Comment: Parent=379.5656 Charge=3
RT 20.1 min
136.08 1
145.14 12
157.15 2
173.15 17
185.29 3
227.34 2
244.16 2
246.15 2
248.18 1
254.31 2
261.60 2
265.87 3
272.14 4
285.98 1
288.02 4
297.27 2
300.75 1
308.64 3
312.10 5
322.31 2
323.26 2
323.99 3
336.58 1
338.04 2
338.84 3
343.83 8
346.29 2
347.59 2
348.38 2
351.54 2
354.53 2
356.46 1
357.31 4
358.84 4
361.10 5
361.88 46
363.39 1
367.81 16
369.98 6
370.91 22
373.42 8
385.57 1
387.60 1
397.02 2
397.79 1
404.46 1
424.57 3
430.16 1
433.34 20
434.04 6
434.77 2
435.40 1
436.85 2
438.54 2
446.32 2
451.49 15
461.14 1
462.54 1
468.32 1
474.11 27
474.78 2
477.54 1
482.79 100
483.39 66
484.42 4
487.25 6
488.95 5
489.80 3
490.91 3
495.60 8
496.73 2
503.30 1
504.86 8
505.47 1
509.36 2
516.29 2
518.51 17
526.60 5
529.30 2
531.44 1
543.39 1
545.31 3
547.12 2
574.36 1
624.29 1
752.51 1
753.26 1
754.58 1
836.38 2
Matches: {"TAVIEKYKGK": 0.98}
Mass error: +13.1 ppm | Intensity explained: 39%
Identified fragments: 145.14 a2+, 173.15 b2+, 244.16 a3+, 272.14 b3+, 367.81 y6-H2O++, 433.34 y7++, 474.11 y8-H2O++, 482.79 y8++, 518.51 y9++

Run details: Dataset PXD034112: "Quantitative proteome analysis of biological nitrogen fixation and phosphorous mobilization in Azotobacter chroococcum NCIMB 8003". The sample: organism: Azotobacter chroococcum; strain: NCIMB 8003; material: cells. Enzyme: trypsin. For these measurements the instrument was Orbitrap Fusion and fragmentation was done by CID. The fragment scans are low resolution (about ±0.5 m/z).